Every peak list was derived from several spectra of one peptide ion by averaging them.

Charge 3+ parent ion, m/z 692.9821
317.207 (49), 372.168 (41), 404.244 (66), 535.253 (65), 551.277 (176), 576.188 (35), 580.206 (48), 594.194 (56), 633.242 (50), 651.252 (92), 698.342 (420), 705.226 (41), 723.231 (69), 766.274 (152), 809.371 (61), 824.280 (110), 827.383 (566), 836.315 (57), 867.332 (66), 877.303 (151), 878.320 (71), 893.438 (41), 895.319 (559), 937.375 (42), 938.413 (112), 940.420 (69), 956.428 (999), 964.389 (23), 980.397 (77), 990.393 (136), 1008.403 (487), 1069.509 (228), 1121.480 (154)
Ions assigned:
  956.428 y(8)
  827.383 y(7)
  895.319 b(8)
  1008.403 b(9)
  698.342 y(6)
  1069.509 y(9)
  551.277 y(5)
  1121.480 b(10)
  766.274 b(7)
  877.303 b(8)-H2O
  990.393 b(9)-H2O
  938.413 y(8)-H2O
  651.252 b(6)
  980.397 a(9)
  878.320 b(8)-H2O iso1
  404.244 y(4)
  867.332 a(8)
  535.253 y(9)++
  809.371 y(7)-H2O
  633.242 b(6)-H2O
  372.168 int IEE
Putative IDs: {"ATGEEYDELIEEFM[+15.9949]SAVK": 0.99}
Modifications: oxidation on M14; Molecular formula: C90H137N19O35S; Bonds covered: 9 of 17

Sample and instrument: The analysed material came from Zea mays. MS2 fragmentation method: CID.